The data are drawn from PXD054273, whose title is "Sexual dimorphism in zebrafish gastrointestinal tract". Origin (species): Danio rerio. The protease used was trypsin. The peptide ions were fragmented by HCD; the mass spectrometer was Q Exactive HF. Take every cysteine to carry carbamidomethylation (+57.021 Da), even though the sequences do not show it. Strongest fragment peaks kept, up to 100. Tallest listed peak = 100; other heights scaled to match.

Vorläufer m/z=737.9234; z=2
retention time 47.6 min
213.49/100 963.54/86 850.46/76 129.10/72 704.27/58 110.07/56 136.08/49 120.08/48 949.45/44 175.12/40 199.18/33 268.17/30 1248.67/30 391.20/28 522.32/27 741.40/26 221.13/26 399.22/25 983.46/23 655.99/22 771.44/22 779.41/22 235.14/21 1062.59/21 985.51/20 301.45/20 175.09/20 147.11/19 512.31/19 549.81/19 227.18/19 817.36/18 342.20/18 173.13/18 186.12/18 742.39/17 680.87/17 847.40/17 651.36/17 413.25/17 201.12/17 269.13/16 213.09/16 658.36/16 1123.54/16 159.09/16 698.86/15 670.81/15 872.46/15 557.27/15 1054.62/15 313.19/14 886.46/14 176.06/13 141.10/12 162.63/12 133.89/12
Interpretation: ILDAVIAQEPLHR, 0.99
Elemental formula: C66H111N19O19
Precursor mass error: +1.3 ppm
Source protein: 116 kDa U5 small nuclear ribonucleoprotein component isoform X1 (eftud2, A0AC58IHT3)
Taxon: Danio rerio
Neutral mass: 1473.832 Da
Order taken from the database: P10-H12
Explained peaks: 110.07 = immonium H, 175.12 = y1, 199.18 = a2, 227.18 = b2, 313.19 = internal IAQ, 342.20 = b3, 399.22 = internal LDAV, 512.31 = b5, 522.32 = y4, 651.36 = y5, 779.41 = y6, 850.46 = y7, 963.54 = y8, 1062.59 = y9, 1248.67 = y11